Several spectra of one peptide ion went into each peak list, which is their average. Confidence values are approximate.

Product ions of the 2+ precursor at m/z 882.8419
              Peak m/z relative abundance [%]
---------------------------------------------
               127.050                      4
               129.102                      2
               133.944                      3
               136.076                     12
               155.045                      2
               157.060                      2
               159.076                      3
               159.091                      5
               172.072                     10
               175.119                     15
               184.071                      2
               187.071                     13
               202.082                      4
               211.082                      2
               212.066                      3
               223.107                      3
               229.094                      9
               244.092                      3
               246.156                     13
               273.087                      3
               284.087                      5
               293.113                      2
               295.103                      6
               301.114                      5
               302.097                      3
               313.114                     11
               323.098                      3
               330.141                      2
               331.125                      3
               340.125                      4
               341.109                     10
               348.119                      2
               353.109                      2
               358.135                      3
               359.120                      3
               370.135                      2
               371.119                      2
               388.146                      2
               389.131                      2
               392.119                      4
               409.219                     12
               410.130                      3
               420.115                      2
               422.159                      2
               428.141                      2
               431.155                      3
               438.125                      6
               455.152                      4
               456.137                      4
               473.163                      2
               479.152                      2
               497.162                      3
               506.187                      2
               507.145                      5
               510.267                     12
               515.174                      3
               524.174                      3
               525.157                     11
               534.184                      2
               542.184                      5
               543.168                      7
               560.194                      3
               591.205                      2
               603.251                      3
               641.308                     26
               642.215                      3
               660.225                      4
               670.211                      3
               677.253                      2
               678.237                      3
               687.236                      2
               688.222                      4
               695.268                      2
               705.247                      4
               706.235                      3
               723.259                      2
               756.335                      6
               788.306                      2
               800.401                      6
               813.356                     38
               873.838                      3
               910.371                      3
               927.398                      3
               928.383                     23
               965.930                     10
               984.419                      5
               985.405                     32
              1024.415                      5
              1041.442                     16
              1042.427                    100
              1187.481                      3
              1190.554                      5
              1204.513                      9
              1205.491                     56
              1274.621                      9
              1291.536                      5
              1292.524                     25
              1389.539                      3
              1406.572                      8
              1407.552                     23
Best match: GNGEN(+0.98)SYGGN(+0.98)GDMTYAR, 95%
Formula: C70H101N21O31S; Calculated monoisotopic mass: 1763.6693 Da; Intensity explained: 71%
Ions assigned:
136.076,Imm-Y
155.045,b2-NH3
159.076,GE-CO internal
172.072,b2
175.119,y1
187.071,GE internal
211.082,b3-H2O
212.066,b3-NH3
229.094,b3
246.156,y2
284.087,GEN(+0.98)-H2O internal
301.114,NGE internal
302.097,GEN(+0.98) internal
330.141,a4
340.125,b4-H2O
341.109,b4-NH3
348.119,DMT internal
358.135,b4
389.131,GEN(+0.98)S internal
409.219,y3
455.152,b5-H2O
456.137,b5-NH3
473.163,b5
510.267,y4
542.184,b6-H2O
543.168,b6-NH3
560.194,b6
603.251,y11 2+
641.308,y5
695.268,y13-H2O 2+
705.247,b7-H2O
706.235,b7-NH3
723.259,b7
756.335,y6
788.306,y15-H2O 2+
813.356,y7
873.838,precursor-H2O 2+
910.371,y8-H2O
928.383,y8
985.405,y9
1024.415,y10-H2O
1042.427,y10
1187.481,y11-H2O
1205.491,y11
1292.524,y12
1389.539,y13-H2O
1407.552,y13

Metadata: This sample is of Escherichia coli origin. The data were collected using HCD fragmentation.